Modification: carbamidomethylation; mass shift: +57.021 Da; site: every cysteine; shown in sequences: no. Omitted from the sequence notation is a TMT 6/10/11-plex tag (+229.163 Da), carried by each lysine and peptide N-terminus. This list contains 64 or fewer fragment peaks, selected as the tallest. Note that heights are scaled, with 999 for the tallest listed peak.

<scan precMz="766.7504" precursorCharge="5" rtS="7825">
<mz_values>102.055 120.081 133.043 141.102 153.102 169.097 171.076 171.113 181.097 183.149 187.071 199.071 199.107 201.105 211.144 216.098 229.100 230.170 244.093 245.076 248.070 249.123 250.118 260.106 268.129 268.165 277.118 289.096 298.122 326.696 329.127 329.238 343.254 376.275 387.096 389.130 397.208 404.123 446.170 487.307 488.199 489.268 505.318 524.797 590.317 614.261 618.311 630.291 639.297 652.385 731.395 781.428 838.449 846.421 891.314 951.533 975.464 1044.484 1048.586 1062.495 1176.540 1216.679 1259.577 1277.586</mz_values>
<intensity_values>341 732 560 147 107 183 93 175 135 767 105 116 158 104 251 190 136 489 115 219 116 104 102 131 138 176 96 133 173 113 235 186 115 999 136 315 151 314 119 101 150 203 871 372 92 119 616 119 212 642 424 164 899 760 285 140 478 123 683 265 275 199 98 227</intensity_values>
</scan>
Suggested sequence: VCELDESNTPMCVCQDPTSCPAPIGEFEK with an M+1 precursor
Probability correct: 0.95
Other candidates: none
Formula: C154[13C]8H256N38[15N]2O56S5 | Matched intensity: 91% | Cleavages seen: 17 of 28 | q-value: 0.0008 | Protein's organism: Mus musculus | Order not shown by the fragments: P10-C20, P21-A22
Peak labels: 102.055 immonium E, 120.081 immonium F, 133.043 immonium C(cam), 141.102 PA-CO internal, 169.097 PA internal, 171.113 IG internal, 181.097 TP-H2O internal, 183.149 PI-CO internal, 187.071 GE internal, 199.107 TP internal, 201.105 PM-CO internal, 211.144 PI internal, 216.098 NT internal, 229.100 PM internal, 230.170 cleaved tag, 244.093 QD internal, 245.076 DE internal, 248.070 SC internal, 249.123 EF-CO internal, 260.106 CV internal, 268.165 PIG internal, 277.118 EF internal, 289.096 CQ internal, 326.696 y3^2, 329.127 CPA internal, 329.238 b1, 376.275 y1, 389.130 PMC internal, 397.208 PIGE internal, 404.123 CQD internal, 446.170 PTSC internal, 487.307 y2-H2O, 488.199 PMCV internal, 489.268 b2, 505.318 y2, 524.797 y7^2, 590.317 a3, 614.261 PTSCPA internal, 618.311 b3, 652.385 y3, 731.395 b4, 781.428 y4, 838.449 y5, 846.421 b5, 951.533 y6, 975.464 b6, 1044.484 b7-H2O, 1048.586 y7, 1062.495 b7, 1176.540 b8, 1216.679 y9, 1259.577 b9-H2O, 1277.586 b9

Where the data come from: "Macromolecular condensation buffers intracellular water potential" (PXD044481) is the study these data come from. Source species: Mus musculus. Sample details: material: primary lung fibroblasts; tmt channels: control, hypoosmotic, hyperosmotic, low temperature, high temperature (duplicates) mixed in one run. Protease: trypsin. Instrument: Q Exactive (fragmentation by HCD).